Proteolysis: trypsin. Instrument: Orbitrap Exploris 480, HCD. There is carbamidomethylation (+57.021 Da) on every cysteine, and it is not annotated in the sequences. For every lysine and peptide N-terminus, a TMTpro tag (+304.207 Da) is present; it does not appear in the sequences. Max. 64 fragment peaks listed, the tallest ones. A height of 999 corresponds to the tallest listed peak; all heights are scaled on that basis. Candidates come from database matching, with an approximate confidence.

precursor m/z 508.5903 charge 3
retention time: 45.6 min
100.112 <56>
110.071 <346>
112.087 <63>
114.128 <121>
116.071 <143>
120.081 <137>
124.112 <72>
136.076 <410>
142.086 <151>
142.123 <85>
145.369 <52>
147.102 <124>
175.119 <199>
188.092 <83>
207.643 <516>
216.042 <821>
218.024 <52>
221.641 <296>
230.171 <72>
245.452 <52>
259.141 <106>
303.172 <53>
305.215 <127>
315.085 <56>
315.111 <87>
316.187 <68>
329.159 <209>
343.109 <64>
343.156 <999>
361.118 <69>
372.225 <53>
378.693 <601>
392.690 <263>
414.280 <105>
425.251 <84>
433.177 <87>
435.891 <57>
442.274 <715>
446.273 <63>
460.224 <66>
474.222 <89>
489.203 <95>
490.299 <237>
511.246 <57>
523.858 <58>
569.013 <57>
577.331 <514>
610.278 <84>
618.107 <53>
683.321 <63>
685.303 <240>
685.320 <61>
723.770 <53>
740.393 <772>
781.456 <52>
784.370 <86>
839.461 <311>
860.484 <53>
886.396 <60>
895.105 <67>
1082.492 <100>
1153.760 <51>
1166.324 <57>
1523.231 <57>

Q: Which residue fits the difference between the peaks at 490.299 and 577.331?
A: The residue matching the gap of 87.032 is serine (S), residue mass 87.032.

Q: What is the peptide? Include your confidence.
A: {"HY(ph)VYSTLTR": "99%"}

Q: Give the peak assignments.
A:
175.12 y1
490.30 y4
577.33 y5
740.39 y6
839.46 y7
1082.49 y8
442.27 b1
221.64 b1^2+
685.30 b2
343.16 b2^2+
784.37 b3
392.69 b3^2+
474.22 b4^2+
259.14 y2-17
372.23 y3-17
414.28 a1
316.19 internal TLT
110.07 imm H
112.09 imm R-17
136.08 imm Y
216.04 imm Y(ph)
305.22 whole tag

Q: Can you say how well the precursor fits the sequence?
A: The computed m/z is 508.5908; the error is therefore -1.0 ppm.

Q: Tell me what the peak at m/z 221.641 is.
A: mz=221.641; ion=b1^2+; description=the first residue (H), charge 2+

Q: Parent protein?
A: Protein FAM83B (FAM83B, Q5T0W9), residues 682 to 690.

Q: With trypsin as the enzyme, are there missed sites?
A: No missed cleavages.